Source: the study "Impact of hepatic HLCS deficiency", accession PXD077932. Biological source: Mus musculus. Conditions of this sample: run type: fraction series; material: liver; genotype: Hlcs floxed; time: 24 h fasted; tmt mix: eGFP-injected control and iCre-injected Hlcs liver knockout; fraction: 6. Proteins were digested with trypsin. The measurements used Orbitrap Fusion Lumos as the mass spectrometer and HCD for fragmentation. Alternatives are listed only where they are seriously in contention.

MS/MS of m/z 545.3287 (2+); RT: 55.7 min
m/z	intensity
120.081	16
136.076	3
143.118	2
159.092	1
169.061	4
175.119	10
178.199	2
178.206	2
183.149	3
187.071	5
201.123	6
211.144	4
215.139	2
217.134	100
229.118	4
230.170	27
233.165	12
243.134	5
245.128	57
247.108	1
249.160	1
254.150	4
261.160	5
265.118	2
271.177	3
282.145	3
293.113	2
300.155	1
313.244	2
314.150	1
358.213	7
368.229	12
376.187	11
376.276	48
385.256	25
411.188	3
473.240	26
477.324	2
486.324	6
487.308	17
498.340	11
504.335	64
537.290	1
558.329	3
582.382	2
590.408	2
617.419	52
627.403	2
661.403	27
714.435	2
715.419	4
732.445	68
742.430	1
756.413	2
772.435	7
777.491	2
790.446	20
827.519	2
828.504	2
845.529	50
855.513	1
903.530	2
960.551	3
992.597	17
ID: PFLDIQK(tmt) (confidence 0.99)
Mods: a TMT 6/10/11-plex tag on K7
Chemical formula: C49[13C]4H85N10[15N]O13
Calculated monoisotopic mass: 1088.6433 Da
Mass error: -0.4 ppm
Matched intensity: 76%
Cleavages seen: 6 of 6
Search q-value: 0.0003
Source protein: NADH dehydrogenase [ubiquinone] iron-sulfur protein 5 (Ndufs5, Q99LY9)
Protein positions: 2-8
Species: Mus musculus
Residues whose order the peaks leave open: none
Fragment matches:
mz,ion
120.081,imm F
201.123,LD-CO internal
217.134,a2
229.118,LD internal
230.170,whole tag
233.165,FL-CO internal
245.128,b2
261.160,FL internal
358.213,b3
376.187,FLD internal
376.276,y1
473.240,b4
486.324,y2-H2O
487.308,y2-NH3
504.335,y2
617.419,y3
714.435,y4-H2O
715.419,y4-NH3
732.445,y4
827.519,y5-H2O
828.504,y5-NH3
845.529,y5
992.597,y6